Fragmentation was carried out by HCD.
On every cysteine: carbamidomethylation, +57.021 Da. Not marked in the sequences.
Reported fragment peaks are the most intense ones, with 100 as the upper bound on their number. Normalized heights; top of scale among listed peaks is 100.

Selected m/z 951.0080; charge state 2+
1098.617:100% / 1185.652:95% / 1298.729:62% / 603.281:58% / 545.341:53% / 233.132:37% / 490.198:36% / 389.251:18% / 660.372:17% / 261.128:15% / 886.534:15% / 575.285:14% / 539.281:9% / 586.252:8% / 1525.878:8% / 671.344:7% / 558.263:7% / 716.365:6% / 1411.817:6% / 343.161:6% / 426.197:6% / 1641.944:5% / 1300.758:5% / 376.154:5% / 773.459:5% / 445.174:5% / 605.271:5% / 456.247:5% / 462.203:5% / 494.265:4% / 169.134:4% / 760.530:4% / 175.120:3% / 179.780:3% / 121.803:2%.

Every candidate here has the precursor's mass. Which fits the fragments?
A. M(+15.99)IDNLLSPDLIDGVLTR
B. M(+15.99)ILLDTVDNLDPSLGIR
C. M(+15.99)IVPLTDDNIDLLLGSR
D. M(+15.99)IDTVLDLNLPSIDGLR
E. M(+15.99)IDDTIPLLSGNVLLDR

Candidate A.

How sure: almost certain, 99%
Assignments: 175.120 [y(1)], 233.132 [a(2)], 261.128 [b(2)], 343.161 [internal IDN], 376.154 [b(3)], 389.251 [y(3)], 426.197 [b(4)-CH4SO], 456.247 [internal IDNL], 462.203 [a(4)], 490.198 [b(4)], 539.281 [b(5)-CH4SO], 545.341 [y(5)], 575.285 [a(5)], 586.252 [b(5)-NH3], 603.281 [b(5)], 660.372 [y(6)], 716.365 [b(6)], 773.459 [y(7)], 886.534 [y(8)], 1098.617 [y(10)], 1185.652 [y(11)], 1298.729 [y(12)], 1411.817 [y(13)], 1525.878 [y(14)]